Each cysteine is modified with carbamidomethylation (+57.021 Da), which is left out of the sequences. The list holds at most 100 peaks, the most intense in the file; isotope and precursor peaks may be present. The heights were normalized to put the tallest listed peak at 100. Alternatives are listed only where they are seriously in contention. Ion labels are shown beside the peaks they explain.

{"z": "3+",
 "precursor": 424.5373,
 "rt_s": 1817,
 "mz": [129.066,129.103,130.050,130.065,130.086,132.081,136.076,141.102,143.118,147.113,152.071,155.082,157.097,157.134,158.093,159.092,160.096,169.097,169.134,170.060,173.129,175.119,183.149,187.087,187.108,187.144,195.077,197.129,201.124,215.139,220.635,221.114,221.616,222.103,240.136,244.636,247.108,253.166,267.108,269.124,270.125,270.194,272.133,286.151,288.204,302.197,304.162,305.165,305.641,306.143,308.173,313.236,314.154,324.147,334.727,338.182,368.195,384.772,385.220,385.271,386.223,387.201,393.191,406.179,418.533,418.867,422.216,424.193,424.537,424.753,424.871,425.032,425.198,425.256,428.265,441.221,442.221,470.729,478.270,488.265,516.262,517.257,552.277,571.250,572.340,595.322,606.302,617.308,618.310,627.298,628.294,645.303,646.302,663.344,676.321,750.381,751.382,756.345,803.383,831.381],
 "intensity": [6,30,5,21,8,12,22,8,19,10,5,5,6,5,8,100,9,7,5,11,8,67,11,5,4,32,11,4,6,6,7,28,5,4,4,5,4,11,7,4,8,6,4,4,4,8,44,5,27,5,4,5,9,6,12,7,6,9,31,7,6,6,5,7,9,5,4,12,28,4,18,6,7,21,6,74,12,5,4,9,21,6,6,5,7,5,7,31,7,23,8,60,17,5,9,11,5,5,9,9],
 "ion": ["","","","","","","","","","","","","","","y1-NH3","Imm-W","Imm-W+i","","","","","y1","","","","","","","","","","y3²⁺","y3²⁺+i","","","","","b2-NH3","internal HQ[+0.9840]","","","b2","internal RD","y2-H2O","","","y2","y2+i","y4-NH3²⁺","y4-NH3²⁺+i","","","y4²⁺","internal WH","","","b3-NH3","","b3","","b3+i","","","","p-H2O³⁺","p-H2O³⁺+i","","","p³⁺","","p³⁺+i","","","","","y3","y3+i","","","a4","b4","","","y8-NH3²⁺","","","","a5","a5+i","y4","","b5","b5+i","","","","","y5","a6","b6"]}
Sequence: IRDMQ[+0.9840]WHQ[+0.9840]R
How sure: 0.99
Modified residues: deamidation on Q5 and deamidation on Q8
Chemical formula: C54H82N18O16S
Error: +1.9 ppm
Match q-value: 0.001
Protein: Beta-crystallin B2 (CRYBB2, P43320)

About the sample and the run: Sample from Homo sapiens. The sample: material: lens fiber cells; extract: urea-insoluble fraction; lens region: outer nucleus. The protein sample was treated with trypsin for digestion. Fragmentation: HCD; instrument: Q Exactive.